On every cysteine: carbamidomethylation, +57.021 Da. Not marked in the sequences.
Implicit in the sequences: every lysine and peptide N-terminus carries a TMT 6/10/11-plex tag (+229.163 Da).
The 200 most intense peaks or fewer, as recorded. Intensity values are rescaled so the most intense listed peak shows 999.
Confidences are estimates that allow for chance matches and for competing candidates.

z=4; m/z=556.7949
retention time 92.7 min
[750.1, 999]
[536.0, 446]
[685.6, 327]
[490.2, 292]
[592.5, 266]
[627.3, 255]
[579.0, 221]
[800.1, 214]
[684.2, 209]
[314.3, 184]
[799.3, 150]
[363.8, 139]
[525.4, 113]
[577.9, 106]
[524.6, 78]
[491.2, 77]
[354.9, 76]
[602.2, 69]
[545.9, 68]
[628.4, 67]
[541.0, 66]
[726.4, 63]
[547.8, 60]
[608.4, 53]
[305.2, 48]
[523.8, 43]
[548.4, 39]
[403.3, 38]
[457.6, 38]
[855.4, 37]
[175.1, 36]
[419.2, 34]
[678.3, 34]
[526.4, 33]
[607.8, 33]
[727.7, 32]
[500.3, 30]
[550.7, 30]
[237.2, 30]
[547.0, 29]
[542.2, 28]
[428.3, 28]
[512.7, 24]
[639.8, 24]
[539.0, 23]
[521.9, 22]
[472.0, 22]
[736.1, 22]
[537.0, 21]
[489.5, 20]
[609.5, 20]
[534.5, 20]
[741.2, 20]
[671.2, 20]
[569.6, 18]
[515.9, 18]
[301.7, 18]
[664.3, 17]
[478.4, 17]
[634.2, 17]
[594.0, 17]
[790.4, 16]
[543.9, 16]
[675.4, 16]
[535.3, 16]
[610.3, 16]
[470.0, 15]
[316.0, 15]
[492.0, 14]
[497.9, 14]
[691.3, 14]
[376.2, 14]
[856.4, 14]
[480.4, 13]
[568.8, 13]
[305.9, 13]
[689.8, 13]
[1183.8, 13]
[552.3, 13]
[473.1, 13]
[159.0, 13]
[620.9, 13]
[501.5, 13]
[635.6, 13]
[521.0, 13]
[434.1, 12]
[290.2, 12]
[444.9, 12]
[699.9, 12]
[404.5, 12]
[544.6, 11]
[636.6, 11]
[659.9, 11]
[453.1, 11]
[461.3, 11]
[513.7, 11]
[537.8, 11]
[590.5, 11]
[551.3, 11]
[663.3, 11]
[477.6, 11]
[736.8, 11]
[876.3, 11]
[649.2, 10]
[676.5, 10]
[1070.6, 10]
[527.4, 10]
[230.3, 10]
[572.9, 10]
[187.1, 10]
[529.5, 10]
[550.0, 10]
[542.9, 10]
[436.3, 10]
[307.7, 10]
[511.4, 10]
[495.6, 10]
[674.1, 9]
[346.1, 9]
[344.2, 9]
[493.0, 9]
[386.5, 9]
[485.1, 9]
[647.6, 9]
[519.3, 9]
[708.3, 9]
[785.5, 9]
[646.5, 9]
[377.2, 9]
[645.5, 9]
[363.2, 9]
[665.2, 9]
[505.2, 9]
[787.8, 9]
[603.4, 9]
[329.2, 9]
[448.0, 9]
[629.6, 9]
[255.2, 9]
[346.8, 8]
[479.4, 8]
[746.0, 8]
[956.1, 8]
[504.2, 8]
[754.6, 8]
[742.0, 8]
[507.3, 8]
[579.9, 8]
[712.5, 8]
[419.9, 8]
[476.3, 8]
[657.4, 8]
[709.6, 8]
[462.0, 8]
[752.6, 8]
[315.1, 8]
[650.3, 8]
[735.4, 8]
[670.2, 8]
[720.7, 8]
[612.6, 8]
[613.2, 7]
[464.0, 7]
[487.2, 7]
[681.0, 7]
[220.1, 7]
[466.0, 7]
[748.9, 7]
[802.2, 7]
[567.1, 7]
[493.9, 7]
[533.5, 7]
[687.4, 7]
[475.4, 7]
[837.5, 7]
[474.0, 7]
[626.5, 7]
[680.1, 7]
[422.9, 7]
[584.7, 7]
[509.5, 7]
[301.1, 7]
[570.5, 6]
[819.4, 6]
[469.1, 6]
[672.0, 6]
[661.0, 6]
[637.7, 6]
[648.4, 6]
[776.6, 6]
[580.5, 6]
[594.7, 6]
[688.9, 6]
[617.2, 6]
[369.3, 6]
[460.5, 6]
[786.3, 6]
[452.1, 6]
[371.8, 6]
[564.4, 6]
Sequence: RPLETEDLWEVHSLDR
Match confidence: 99%
Competing matches: none found
PTMs: only the fixed ones | Monoisotopic mass: 2223.1487 Da | Matched intensity: 55% | Bonds covered: 8 of 15 | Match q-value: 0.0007 | Protein match: Multidrug resistance-associated protein (PAPYR_4695, A0ABQ8URN4) | Location: 81-96 | Residues whose order the peaks leave open: R1-D7, L14-D15
Peak annotations: 175.1 (y1); 314.3 (y5^2); 403.3 (y3); 428.3 (y7^2); 490.2 (y4); 491.2 (y4 M+1); 536.0 (b7^2); 577.9 (y9^2); 579.0 (b12^3); 592.5 (b8^2); 627.3 (y5); 628.4 (y5 M+1); 684.2 (b15^3); 685.6 (b9^2); 726.4 (y6); 750.1 (b10^2 or y12^2); 799.3 (b11^2); 855.4 (y7); 856.4 (y7 M+1)

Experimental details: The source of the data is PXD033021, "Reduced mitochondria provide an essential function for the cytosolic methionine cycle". The sample was prepared from Paratrimastix pyriformis. Experimental condition: material: cells; tmt channels: differential centrifugation subcellular fractions (LOPIT). Enzymatic digestion was performed using trypsin. Note that the data were acquired on Orbitrap Fusion with CID fragmentation. The fragment scans are low resolution (about ±0.5 m/z).